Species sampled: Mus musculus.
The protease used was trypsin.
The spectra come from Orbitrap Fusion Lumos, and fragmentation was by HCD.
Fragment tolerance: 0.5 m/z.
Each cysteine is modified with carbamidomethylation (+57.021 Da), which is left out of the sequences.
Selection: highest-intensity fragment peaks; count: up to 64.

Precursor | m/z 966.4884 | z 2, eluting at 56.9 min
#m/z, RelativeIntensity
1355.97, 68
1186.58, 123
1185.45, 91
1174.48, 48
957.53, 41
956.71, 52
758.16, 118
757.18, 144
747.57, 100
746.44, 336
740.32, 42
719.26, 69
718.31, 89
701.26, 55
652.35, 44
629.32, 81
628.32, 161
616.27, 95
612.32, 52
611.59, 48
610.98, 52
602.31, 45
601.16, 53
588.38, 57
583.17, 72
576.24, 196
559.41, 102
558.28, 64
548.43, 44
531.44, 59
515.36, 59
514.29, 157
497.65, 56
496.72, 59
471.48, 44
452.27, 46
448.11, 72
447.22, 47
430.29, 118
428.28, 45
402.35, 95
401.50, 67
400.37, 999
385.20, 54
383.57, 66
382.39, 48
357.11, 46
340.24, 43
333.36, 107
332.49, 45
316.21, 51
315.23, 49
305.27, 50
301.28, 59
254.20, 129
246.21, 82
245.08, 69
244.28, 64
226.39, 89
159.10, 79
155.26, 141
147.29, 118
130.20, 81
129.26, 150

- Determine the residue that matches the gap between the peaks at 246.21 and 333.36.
  Subtraction gives 87.15, which matches the residue mass of serine (S) (87.03).

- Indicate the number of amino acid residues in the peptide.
  It has 19 residues.

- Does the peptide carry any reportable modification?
  No, none.

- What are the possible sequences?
  SATLQQQISNDLGAATSAR
Posterior probability: 0.90

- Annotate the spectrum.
  y8 746.44 | y6 576.24 | b11 1186.58 | y3 333.36 | y8 isotope 747.57 | y7-NH3 616.27 | y2 246.21 | b6 629.32 | b2 159.10 | y6-H2O 558.28 | y12^2+ 588.38 | b6-NH3 612.32 | y3-NH3 316.21 | y3-H2O 315.23 | y13^2+ 652.35 | b7-NH3 740.32

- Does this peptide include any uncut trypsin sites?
  None.

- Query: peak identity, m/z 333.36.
  m/z 333.36: y3, the last 3 residues (SAR), charge 1+.